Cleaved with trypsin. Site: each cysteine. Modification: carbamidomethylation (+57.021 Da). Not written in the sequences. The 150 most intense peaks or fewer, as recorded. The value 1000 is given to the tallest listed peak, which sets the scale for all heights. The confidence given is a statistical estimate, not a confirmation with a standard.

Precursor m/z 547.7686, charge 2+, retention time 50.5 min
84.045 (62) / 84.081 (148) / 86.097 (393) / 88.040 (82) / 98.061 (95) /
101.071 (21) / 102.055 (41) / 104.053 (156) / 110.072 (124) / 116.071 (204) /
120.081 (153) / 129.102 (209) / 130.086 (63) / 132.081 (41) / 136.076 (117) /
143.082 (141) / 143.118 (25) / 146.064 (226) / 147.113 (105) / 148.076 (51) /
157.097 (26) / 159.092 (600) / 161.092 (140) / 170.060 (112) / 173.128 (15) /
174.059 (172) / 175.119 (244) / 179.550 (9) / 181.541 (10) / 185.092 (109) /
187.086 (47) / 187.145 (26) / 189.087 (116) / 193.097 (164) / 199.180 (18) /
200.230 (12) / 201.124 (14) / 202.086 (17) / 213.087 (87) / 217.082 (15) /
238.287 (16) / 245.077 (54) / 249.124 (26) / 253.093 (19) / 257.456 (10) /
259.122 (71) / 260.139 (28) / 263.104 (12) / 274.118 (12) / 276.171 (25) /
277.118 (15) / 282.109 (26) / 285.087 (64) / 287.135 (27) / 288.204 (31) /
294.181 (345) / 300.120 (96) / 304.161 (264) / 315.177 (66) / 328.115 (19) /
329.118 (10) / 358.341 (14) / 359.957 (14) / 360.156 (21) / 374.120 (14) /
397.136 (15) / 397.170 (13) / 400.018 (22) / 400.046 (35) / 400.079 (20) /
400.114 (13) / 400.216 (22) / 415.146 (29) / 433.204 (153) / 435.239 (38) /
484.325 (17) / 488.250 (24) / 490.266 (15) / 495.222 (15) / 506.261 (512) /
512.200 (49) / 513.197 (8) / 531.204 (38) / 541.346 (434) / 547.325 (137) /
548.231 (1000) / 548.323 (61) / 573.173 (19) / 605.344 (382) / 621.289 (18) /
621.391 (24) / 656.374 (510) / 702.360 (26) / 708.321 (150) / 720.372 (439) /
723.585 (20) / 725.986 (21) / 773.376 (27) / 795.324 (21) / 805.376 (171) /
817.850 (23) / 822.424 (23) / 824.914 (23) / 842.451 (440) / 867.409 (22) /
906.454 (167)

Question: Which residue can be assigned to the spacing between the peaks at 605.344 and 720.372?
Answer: The residue matching the gap of 115.028 is aspartate (D), residue mass 115.027.

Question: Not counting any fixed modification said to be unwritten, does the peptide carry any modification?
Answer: Yes, modified as follows: oxidation on M7.

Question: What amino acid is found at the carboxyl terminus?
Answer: Arginine, R.

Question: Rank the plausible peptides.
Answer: STWDGLM[Oxidation]LR
Probability correct: 99%

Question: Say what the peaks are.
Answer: y1 175.119, y2 288.204, y3 435.239, y5 605.344, y6 720.372, y7 906.454, b2 189.087, y4-CH4SO 484.325, y5-CH4SO 541.346, y6-CH4SO 656.374, y6-H2O 702.360, y7-CH4SO 842.451, a2 161.092, immonium L/I 86.097, immonium D 88.040, immonium M 104.053, immonium W 159.092

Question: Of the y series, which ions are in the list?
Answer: y1, y2, y3, y5, y6 and y7.

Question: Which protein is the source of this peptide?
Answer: Glucosidase II subunit alpha (G4M039), residues 594 to 602.

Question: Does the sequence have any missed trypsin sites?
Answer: No missed cleavages.